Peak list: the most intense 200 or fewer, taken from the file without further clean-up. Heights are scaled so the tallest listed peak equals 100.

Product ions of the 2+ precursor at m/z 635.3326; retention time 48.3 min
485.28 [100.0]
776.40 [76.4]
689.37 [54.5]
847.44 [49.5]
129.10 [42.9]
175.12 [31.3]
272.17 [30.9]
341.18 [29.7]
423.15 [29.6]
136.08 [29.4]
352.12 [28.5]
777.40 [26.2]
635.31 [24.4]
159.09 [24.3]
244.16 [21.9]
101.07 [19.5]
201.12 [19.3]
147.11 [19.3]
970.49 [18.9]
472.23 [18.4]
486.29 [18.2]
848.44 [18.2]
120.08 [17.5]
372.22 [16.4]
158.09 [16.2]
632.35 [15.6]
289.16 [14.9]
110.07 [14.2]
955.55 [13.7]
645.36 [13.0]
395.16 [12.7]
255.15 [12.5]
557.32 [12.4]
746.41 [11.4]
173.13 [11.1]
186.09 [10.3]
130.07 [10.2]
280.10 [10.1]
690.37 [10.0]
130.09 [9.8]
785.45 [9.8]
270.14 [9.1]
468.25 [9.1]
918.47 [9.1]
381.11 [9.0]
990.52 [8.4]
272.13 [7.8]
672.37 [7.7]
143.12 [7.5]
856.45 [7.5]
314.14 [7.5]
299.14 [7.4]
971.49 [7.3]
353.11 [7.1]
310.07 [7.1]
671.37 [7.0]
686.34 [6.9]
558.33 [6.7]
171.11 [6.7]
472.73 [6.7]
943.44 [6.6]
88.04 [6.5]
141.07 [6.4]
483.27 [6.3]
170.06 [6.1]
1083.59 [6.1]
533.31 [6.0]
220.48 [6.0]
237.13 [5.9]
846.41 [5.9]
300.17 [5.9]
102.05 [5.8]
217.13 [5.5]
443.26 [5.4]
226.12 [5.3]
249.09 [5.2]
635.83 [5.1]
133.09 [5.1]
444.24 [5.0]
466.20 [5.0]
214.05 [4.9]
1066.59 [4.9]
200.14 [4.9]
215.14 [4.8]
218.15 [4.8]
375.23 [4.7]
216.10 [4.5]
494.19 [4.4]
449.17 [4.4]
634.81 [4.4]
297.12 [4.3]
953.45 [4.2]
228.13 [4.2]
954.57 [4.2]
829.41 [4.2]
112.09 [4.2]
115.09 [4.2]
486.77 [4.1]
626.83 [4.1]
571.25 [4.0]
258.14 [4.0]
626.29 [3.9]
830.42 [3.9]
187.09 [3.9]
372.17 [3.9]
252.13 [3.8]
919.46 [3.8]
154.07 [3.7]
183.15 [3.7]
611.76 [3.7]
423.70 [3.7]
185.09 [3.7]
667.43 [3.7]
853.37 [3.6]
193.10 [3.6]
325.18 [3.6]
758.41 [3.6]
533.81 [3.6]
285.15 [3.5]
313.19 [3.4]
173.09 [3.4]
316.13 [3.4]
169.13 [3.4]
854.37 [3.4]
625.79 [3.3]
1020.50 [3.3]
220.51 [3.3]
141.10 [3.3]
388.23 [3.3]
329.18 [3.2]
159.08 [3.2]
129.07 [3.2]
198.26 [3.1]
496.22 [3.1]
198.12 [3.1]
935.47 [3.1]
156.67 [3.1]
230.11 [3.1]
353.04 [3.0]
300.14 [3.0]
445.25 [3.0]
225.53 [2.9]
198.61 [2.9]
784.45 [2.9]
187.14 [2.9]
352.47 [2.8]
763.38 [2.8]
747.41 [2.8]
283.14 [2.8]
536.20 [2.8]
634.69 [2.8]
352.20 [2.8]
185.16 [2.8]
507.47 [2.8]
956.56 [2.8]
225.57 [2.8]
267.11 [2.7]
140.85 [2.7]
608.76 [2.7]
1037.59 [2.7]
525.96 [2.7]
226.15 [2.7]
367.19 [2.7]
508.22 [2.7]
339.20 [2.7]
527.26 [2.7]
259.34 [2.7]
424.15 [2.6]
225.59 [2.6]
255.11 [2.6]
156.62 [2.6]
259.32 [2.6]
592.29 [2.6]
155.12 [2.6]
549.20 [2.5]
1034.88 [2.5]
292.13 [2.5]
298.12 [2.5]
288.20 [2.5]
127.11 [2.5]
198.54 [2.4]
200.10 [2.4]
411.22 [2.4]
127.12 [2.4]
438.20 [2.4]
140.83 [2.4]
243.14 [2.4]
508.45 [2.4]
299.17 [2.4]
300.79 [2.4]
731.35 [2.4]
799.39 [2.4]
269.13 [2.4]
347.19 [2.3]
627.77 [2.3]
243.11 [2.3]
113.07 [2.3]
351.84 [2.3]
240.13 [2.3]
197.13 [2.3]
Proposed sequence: WLNGLENAPQK (confidence 0.90)
PTMs: none; Formula: C57H88N16O17; Calculated mass: 1268.6513 Da; Bond coverage: 7 of 10; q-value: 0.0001; Organism: Homo sapiens; Observed mass: 1268.651 Da
Labelled peaks: 101.07 imm(Q) | 102.05 imm(E) | 129.10 y1-18 | 130.09 y1-17 | 147.11 y1 | 159.09 imm(W) | 258.14 y2-17 | 272.17 a2 | 300.17 b2 | 372.22 y3 | 443.26 y4 | 686.34 y6 | 856.45 y8 | 953.45 y9-17 | 970.49 y9 | 971.49 y9 isotope | 1083.59 y10

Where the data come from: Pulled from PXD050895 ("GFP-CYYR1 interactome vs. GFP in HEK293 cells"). Sample species: Homo sapiens. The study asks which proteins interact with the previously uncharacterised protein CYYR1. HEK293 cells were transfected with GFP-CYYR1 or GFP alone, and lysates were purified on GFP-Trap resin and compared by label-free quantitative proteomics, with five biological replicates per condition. Sample details: strain: HEK293; material: cell lysate; extract: GFP-Trap affinity pull-down. Peptides were generated by digestion with trypsin. MS instrument: Q Exactive HF-X | fragmentation: HCD.